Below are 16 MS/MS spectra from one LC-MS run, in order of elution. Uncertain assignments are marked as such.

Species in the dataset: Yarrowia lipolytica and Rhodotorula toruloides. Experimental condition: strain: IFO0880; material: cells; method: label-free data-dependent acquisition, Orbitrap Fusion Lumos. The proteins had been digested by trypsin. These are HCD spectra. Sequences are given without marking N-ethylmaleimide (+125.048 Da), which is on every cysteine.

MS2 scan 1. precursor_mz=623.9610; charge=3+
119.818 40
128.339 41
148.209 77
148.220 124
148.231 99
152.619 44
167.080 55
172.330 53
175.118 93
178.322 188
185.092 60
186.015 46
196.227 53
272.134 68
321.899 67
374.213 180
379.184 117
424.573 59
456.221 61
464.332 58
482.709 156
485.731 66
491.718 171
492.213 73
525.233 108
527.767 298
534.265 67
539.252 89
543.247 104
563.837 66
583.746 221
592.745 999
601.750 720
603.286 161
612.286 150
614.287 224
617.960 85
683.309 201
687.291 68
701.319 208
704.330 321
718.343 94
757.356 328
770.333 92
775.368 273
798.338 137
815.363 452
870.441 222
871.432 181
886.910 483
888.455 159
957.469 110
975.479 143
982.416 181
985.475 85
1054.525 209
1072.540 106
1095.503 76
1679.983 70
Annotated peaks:
- 175.118: y1+
- 374.213: y3+
- 603.286: y5+
- 704.330: y6+
- 775.368: y7+
- 888.455: y8+
- 975.479: y9+
- 1072.540: y10+
- 272.134: b2+
- 456.221: b4+
- 543.247: b5+
- 614.287: b6+
- 701.319: b7+
- 798.338: b8+
- 982.416: b10+
- 491.718: b10++
- 1095.503: b11+
- 757.356: y7-H2O+
- 379.184: y7-H2O++
- 870.441: y8-H2O+
- 871.432: y8-NH3+
- 957.469: y9-H2O+
- 1054.525: y10-H2O+
- 527.767: y10-H2O++
- 525.233: b5-H2O+
- 683.309: b7-H2O+
- 482.709: b10-H2O++
- 539.252: b11-H2O++
- 617.960: parent-H2O+++
- 167.080: internal PS-H2O
- 185.092: internal PS
Candidates, best first:
1. RDPSSASN[Ammonia-loss]PSLATNDQAR [0.75]

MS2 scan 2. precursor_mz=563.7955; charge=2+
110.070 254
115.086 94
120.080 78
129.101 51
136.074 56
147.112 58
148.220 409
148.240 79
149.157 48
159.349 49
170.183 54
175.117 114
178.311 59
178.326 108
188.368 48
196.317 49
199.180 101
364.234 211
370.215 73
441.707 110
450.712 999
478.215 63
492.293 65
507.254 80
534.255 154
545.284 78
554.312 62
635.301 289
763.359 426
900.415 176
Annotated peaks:
- 175.117: y1+
- 534.255: y4+
- 635.301: y5+
- 763.359: y6+
- 900.415: y7+
- 450.712: y7++
- 507.254: y8++
- 364.234: b3+
- 492.293: b4+
- 441.707: y7-H2O++
- 199.180: a2+
- 110.070: imm(H)
Candidates, best first:
1. LLHQTPMMR [0.50]
2. LIHQTPMMR [0.50]
These differ only by I and L, which have the same mass.

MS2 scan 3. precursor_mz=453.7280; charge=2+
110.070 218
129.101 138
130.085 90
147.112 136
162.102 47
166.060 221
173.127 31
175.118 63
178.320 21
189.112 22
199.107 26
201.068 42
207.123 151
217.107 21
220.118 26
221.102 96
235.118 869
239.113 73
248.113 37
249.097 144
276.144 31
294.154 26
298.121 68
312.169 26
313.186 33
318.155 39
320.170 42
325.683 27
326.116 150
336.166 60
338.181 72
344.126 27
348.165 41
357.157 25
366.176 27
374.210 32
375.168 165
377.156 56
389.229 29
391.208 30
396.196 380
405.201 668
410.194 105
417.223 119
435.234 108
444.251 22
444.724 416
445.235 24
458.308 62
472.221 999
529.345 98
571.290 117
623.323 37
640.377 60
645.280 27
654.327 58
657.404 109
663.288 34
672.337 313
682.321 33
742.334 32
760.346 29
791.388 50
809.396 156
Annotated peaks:
- 147.112: y1+
- 375.168: y2+
- 472.221: y3+
- 571.290: y4+
- 672.337: y5+
- 809.396: y6+
- 405.201: y6++
- 235.118: b2+
- 336.166: b3+
- 435.234: b4+
- 760.346: b6+
- 129.101: y1-H2O+
- 130.085: y1-NH3+
- 357.157: y2-H2O+
- 654.327: y5-H2O+
- 791.388: y6-H2O+
- 396.196: y6-H2O++
- 217.107: b2-H2O+
- 318.155: b3-H2O+
- 417.223: b4-H2O+
- 742.334: b6-H2O+
- 207.123: a2+
- 444.724: parent-H2O++
- 221.102: internal HT-H2O
- 239.113: internal HT
- 298.121: internal PC-CO
- 320.170: internal HTV-H2O
- 326.116: internal PC
- 338.181: internal HTV
- 110.070: imm(H)
Candidates, best first:
1. PHTVPCK [0.99]
Peptide ends: one end was not made by the enzyme

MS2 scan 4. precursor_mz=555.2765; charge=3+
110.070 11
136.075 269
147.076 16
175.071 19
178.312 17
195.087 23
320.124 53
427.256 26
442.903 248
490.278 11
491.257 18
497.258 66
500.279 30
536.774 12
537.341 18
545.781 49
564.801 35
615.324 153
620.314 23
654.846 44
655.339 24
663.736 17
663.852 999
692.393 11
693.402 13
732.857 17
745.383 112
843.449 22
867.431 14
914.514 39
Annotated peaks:
- 490.278: y4+
- 843.449: y9+
- 500.279: y10++
- 564.801: y11++
- 615.324: y12++
- 663.852: y13++
- 442.903: y13+++
- 745.383: y14++
- 497.258: y14+++
- 175.071: b2+
- 654.846: y13-H2O++
- 655.339: y13-NH3++
- 320.124: b3-H2O+
- 147.076: a2+
- 136.075: imm(Y)
Candidates, best first:
1. SSYPTERPGAGAFAPR [0.90]
Peptide ends: one end was not made by the enzyme

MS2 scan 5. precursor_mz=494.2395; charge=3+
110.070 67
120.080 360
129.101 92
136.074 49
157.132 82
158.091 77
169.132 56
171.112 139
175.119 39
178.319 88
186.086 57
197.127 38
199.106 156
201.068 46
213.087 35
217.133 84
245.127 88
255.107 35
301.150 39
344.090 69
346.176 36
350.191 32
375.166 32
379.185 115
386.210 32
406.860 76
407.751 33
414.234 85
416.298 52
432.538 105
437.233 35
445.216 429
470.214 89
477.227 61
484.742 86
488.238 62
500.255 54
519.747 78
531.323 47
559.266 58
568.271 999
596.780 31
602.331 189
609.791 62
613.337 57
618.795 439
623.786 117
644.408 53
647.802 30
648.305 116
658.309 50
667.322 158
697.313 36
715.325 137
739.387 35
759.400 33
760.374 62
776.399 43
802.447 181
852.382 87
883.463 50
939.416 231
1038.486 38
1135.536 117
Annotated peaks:
- 301.150: y3+
- 414.234: y4+
- 658.309: y6+
- 715.325: y7+
- 852.382: y8+
- 939.416: y9+
- 470.214: y9++
- 1038.486: y10+
- 519.747: y10++
- 1135.536: y11+
- 568.271: y11++
- 379.185: y11+++
- 618.795: y12++
- 667.322: y13++
- 445.216: y13+++
- 245.127: b2+
- 346.176: b3+
- 129.101: y1-H2O+
- 199.106: y4-NH3++
- 697.313: y7-H2O+
- 559.266: y11-H2O++
- 609.791: y12-H2O++
- 217.133: a2+
- 488.238: parent-H2O+++
- 169.132: internal PV-CO
- 171.112: internal LG
- 197.127: internal PV
- 110.070: imm(H)
- 120.080: imm(F)
Candidates, best first:
1. FPTPVSHGEDLGN[Ammonia-loss]K [0.70]

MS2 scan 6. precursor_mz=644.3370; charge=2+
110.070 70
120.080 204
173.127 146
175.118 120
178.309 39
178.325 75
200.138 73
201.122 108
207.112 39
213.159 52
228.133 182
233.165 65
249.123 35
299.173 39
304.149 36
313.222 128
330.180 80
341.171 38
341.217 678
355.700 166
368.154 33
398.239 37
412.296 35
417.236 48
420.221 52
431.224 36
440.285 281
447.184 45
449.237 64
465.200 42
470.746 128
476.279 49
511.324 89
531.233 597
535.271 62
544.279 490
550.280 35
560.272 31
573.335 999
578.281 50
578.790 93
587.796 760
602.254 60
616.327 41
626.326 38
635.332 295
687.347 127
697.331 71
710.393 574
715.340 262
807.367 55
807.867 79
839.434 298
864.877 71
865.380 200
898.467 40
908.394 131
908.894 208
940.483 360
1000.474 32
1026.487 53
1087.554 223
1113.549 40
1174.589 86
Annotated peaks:
- 175.118: y1+
- 476.279: y4+
- 573.335: y5+
- 710.393: y6+
- 355.700: y6++
- 839.434: y7+
- 420.221: y7++
- 940.483: y8+
- 470.746: y8++
- 1087.554: y9+
- 544.279: y9++
- 1174.589: y10+
- 587.796: y10++
- 201.122: b2+
- 449.237: b4+
- 578.281: b5+
- 715.340: b6+
- 1000.474: b9+
- 1113.549: b10+
- 535.271: y9-H2O++
- 578.790: y10-H2O++
- 330.180: b3-H2O+
- 431.224: b4-H2O+
- 560.272: b5-H2O+
- 697.331: b6-H2O+
- 173.127: a2+
- 687.347: a6+
- 635.332: parent-H2O++
- 249.123: internal FT
- 368.154: internal TEH
- 465.200: internal SFTE
- 110.070: imm(H)
- 120.080: imm(F)
Candidates, best first:
1. ISFTEHPSTIR [0.99]
Peptide ends: one end was not made by the enzyme

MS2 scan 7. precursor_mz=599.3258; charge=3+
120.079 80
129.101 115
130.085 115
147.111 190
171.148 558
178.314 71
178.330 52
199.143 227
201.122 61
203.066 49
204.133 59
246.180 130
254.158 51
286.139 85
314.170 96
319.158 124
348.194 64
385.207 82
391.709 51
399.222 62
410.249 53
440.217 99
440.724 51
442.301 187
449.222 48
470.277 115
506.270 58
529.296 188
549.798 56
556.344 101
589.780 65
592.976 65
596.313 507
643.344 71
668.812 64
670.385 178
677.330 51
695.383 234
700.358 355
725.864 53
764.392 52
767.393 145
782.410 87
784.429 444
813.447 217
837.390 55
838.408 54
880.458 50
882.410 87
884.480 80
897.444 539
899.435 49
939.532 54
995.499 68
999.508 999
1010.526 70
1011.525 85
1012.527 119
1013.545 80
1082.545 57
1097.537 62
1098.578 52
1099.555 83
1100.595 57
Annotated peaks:
- 147.111: y1+
- 246.180: y2+
- 442.301: y4+
- 556.344: y5+
- 670.385: y6+
- 784.429: y7+
- 1012.527: y9+
- 1099.555: y10+
- 254.158: b2+
- 410.249: b4+
- 596.313: b6+
- 695.383: b7+
- 348.194: b7++
- 782.410: b8+
- 391.709: b8++
- 897.444: b9+
- 449.222: b9++
- 1010.526: b10+
- 129.101: y1-H2O+
- 130.085: y1-NH3+
- 767.393: y7-NH3+
- 995.499: y9-NH3+
- 1082.545: y10-NH3+
- 764.392: b8-H2O+
- 440.217: b9-H2O++
- 592.976: parent-NH3+++
- 171.148: internal VV-CO
- 199.143: internal VV
- 203.066: internal SD
- 286.139: internal VAD
- 385.207: internal VADV
- 1011.525: b10+ isotope
Candidates, best first:
1. RPGVADVSDLNNNPVVK selected as M+2 [0.99]

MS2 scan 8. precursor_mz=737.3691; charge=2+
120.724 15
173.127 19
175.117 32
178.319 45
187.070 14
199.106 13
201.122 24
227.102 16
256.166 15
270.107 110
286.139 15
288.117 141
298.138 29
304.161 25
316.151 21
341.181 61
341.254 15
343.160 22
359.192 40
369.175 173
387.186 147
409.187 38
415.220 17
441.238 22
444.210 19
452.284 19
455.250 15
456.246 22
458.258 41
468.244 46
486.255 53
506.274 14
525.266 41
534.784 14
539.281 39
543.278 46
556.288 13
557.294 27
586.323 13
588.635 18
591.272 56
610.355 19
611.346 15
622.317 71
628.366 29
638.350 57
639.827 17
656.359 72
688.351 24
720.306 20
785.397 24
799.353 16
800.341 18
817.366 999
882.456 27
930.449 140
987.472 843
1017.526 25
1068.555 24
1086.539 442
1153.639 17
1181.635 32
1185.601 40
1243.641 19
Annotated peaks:
- 175.117: y1+
- 304.161: y2+
- 591.272: y5+
- 817.366: y7+
- 409.187: y7++
- 930.449: y8+
- 987.472: y9+
- 1086.539: y10+
- 1185.601: y11+
- 187.070: b2+
- 288.117: b3+
- 387.186: b4+
- 486.255: b5+
- 543.278: b6+
- 656.359: b7+
- 882.456: b9+
- 799.353: y7-H2O+
- 800.341: y7-NH3+
- 270.107: b3-H2O+
- 369.175: b4-H2O+
- 468.244: b5-H2O+
- 525.266: b6-H2O+
- 638.350: b7-H2O+
- 359.192: a4+
- 458.258: a5+
- 628.366: a7+
- 173.127: internal TV-CO
- 199.106: internal PE-CO
- 201.122: internal TV
- 227.102: internal PE
- 256.166: internal VVG
- 298.138: internal DTV-H2O
- 316.151: internal DTV
- 415.220: internal DTVV
Candidates, best first:
1. ADTVVGLPEGTEER selected as M+1 [0.99]

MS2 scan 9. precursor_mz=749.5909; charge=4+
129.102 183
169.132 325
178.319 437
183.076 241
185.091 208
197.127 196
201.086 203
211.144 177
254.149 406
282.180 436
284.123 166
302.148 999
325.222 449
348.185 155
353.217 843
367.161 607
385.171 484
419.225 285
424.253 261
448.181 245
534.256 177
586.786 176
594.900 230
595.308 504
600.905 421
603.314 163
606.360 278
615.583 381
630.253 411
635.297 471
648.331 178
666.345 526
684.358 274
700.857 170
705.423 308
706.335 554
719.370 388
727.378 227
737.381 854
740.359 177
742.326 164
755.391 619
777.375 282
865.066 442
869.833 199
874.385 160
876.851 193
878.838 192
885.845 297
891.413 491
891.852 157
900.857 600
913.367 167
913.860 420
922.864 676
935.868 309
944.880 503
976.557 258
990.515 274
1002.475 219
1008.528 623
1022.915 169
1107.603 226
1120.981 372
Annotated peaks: none
Candidates, best first: none found

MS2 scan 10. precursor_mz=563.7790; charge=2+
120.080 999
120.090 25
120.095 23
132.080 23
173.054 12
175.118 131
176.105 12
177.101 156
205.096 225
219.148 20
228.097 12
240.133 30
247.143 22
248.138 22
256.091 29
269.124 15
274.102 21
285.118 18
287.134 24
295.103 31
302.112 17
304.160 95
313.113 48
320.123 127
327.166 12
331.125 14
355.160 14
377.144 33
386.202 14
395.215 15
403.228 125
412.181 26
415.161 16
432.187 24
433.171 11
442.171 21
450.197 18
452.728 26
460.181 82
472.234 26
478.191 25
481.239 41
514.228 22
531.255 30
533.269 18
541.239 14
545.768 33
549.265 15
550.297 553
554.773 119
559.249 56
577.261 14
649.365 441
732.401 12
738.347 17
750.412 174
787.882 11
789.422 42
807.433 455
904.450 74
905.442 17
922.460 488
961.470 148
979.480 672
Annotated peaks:
- 175.118: y1+
- 304.160: y2+
- 403.228: y3+
- 550.297: y4+
- 649.365: y5+
- 750.412: y6+
- 807.433: y7+
- 922.460: y8+
- 979.480: y9+
- 205.096: b2+
- 320.123: b3+
- 377.144: b4+
- 478.191: b5+
- 577.261: b6+
- 287.134: y2-NH3+
- 386.202: y3-NH3+
- 533.269: y4-NH3+
- 732.401: y6-H2O+
- 789.422: y7-H2O+
- 395.215: y7-H2O++
- 904.450: y8-H2O+
- 905.442: y8-NH3+
- 452.728: y8-H2O++
- 961.470: y9-H2O+
- 481.239: y9-H2O++
- 302.112: b3-H2O+
- 460.181: b5-H2O+
- 559.249: b6-H2O+
- 177.101: a2+
- 450.197: a5+
- 549.265: a6+
- 554.773: parent-H2O++
- 173.054: internal GD
- 219.148: internal VF-CO
- 247.143: internal VF
- 256.091: internal DGT-H2O
- 274.102: internal DGT
- 331.125: internal GDGT
- 120.080: imm(F)
Candidates, best first:
1. FGDGTVFVER [0.99]
Peptide ends: one end was not made by the enzyme

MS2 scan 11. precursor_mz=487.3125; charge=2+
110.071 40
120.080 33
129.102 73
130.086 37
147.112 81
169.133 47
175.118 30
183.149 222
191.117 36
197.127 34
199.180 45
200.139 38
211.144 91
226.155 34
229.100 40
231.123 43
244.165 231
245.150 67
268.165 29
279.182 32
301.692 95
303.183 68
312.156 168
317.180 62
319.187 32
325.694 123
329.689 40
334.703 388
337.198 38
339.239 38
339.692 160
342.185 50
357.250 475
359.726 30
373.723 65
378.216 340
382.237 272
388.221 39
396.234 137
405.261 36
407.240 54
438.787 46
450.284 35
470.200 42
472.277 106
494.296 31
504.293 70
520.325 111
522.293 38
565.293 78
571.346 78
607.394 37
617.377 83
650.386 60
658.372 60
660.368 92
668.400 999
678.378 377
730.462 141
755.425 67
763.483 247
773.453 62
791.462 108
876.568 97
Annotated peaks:
- 147.112: y1+
- 244.165: y2+
- 357.250: y3+
- 607.394: y5+
- 763.483: y7+
- 876.568: y8+
- 438.787: y8++
- 211.144: b2+
- 268.165: b3+
- 504.293: b5+
- 617.377: b6+
- 730.462: b7+
- 129.102: y1-H2O+
- 130.086: y1-NH3+
- 226.155: y2-H2O+
- 339.239: y3-H2O+
- 183.149: a2+
- 407.240: internal LGVH
- 110.071: imm(H)
Candidates, best first:
1. PLGVHILPK [0.99]
Peptide ends: one end was not made by the enzyme

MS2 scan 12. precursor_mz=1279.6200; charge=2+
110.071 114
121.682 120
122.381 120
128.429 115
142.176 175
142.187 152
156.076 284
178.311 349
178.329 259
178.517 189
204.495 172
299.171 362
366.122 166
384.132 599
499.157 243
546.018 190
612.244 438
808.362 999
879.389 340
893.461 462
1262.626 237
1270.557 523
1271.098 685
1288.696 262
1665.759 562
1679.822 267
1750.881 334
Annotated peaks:
- 156.076: y1+
- 384.132: y2+
- 499.157: y3+
- 612.244: y4+
- 808.362: y6+
- 879.389: y7+
- 1270.557: y11+
- 1665.759: y15+
- 299.171: b3+
- 893.461: b8+
- 1288.696: b12+
- 1679.822: b16+
- 1750.881: b17+
- 366.122: y2-H2O+
- 1271.098: parent-NH3++
- 110.071: imm(H)
Candidates, best first:
1. AQVIVMNHPGQIGNGYAPVLDCH [0.90]
Peptide ends: one end was not made by the enzyme

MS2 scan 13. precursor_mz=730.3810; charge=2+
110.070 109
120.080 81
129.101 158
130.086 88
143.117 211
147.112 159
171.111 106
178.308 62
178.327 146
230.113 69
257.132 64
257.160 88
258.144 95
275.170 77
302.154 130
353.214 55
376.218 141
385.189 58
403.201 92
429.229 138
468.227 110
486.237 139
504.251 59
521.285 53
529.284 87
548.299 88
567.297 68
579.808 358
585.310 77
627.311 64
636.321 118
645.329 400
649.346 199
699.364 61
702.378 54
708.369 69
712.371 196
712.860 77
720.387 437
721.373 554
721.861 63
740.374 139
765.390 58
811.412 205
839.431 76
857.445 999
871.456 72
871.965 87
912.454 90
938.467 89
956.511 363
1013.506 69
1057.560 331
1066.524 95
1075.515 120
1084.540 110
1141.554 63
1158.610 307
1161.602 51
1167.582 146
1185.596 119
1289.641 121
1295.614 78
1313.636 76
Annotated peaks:
- 147.112: y1+
- 275.170: y2+
- 376.218: y3+
- 548.299: y5+
- 649.346: y6+
- 720.387: y7+
- 857.445: y8+
- 429.229: y8++
- 956.511: y9+
- 1057.560: y10+
- 529.284: y10++
- 1158.610: y11+
- 579.808: y11++
- 1289.641: y12+
- 645.329: y12++
- 171.111: b2+
- 302.154: b3+
- 403.201: b4+
- 504.251: b5+
- 740.374: b7+
- 811.412: b8+
- 912.454: b9+
- 1013.506: b10+
- 1084.540: b11+
- 1185.596: b12+
- 1313.636: b13+
- 129.101: y1-H2O+
- 130.086: y1-NH3+
- 257.160: y2-H2O+
- 258.144: y2-NH3+
- 702.378: y7-H2O+
- 839.431: y8-H2O+
- 636.321: y12-H2O++
- 385.189: b4-H2O+
- 486.237: b5-H2O+
- 585.310: b6-H2O+
- 1066.524: b11-H2O+
- 1167.582: b12-H2O+
- 143.117: a2+
- 721.373: parent-H2O++
- 721.861: parent-NH3++
- 230.113: internal TQ
- 110.070: imm(H)
Candidates, best first:
1. GLMTTVHATTATQK [0.99]
Peptide ends: one end was not made by the enzyme

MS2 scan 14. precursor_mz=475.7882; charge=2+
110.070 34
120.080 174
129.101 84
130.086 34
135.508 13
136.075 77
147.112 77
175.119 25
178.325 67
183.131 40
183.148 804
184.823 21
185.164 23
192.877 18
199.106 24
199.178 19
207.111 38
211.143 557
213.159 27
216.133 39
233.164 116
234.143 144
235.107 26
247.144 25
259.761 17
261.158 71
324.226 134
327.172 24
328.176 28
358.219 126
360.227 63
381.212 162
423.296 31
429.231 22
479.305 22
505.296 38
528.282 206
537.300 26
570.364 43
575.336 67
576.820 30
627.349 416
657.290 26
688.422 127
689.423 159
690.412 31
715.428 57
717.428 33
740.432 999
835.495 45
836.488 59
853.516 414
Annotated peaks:
- 147.112: y1+
- 234.143: y2+
- 381.212: y3+
- 528.282: y4+
- 627.349: y5+
- 740.432: y6+
- 853.516: y7+
- 211.143: b2+
- 324.226: b3+
- 423.296: b4+
- 570.364: b5+
- 717.428: b6+
- 129.101: y1-H2O+
- 130.086: y1-NH3+
- 216.133: y2-H2O+
- 836.488: y7-NH3+
- 183.148: a2+
- 185.164: internal IV-CO
- 207.111: internal FS-CO
- 213.159: internal IV
- 235.107: internal FS
- 247.144: internal VF
- 360.227: internal IVF
- 120.080: imm(F)
Candidates, best first:
1. PLIVFFSK [0.99]

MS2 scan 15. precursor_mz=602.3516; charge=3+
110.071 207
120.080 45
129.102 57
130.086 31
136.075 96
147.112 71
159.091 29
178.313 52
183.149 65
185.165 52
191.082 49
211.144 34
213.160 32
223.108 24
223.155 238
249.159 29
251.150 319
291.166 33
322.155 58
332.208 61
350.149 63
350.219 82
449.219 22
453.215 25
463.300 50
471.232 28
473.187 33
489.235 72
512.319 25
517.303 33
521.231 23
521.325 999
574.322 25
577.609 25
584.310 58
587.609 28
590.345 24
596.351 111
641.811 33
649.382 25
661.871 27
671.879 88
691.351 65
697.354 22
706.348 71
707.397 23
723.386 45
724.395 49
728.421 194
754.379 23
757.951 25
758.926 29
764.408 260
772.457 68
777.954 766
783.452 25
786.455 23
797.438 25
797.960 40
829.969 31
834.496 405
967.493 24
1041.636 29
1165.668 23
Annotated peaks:
- 147.112: y1+
- 291.166: y3+
- 772.457: y8+
- 1041.636: y10+
- 521.325: y10++
- 671.879: y12++
- 728.421: y13++
- 777.954: y14++
- 834.496: y15++
- 251.150: b2+
- 350.219: b3+
- 463.300: b4+
- 649.382: b5+
- 764.408: b6+
- 517.303: b8++
- 757.951: b13++
- 786.455: b14++
- 829.969: b15++
- 129.102: y1-H2O+
- 130.086: y1-NH3+
- 512.319: y10-H2O++
- 332.208: b3-H2O+
- 223.155: a2+
- 596.351: parent-H2O+++
- 183.149: internal PL-CO
- 185.165: internal LV-CO
- 211.144: internal PL
- 213.160: internal LV
- 110.071: imm(H)
- 159.091: imm(W)
Candidates, best first:
1. HLVLWDLRPLGLTGSK [0.99]
Peptide ends: one end was not made by the enzyme

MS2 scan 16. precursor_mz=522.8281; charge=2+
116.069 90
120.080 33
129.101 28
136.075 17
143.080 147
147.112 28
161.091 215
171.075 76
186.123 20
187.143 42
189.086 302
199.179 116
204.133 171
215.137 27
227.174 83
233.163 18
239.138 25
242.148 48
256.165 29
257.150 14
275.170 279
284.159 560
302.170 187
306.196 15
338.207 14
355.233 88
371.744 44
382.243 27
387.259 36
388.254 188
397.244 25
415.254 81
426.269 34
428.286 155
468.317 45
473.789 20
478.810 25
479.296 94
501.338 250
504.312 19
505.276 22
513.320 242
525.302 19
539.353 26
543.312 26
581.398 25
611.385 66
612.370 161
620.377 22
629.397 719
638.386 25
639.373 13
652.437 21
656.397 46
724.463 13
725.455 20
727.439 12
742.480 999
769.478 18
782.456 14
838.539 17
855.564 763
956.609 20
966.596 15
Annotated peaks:
- 147.112: y1+
- 204.133: y2+
- 275.170: y3+
- 388.254: y4+
- 501.338: y5+
- 629.397: y6+
- 742.480: y7+
- 371.744: y7++
- 855.564: y8+
- 428.286: y8++
- 956.609: y9+
- 478.810: y9++
- 189.086: b2+
- 302.170: b3+
- 415.254: b4+
- 543.312: b5+
- 656.397: b6+
- 769.478: b7+
- 129.101: y1-H2O+
- 186.123: y2-H2O+
- 612.370: y6-NH3+
- 725.455: y7-NH3+
- 838.539: y8-NH3+
- 171.075: b2-H2O+
- 284.159: b3-H2O+
- 397.244: b4-H2O+
- 525.302: b5-H2O+
- 638.386: b6-H2O+
- 639.373: b6-NH3+
- 161.091: a2+
- 387.259: a4+
- 513.320: parent-H2O++
- 187.143: internal TL-CO
- 199.179: internal LL-CO
- 215.137: internal TL
- 227.174: internal LL
- 242.148: internal LQ
- 355.233: internal LLQ
- 426.269: internal QILA
- 468.317: internal LLQI
Candidates, best first:
1. STLLQILAGK selected as M+1 [0.99]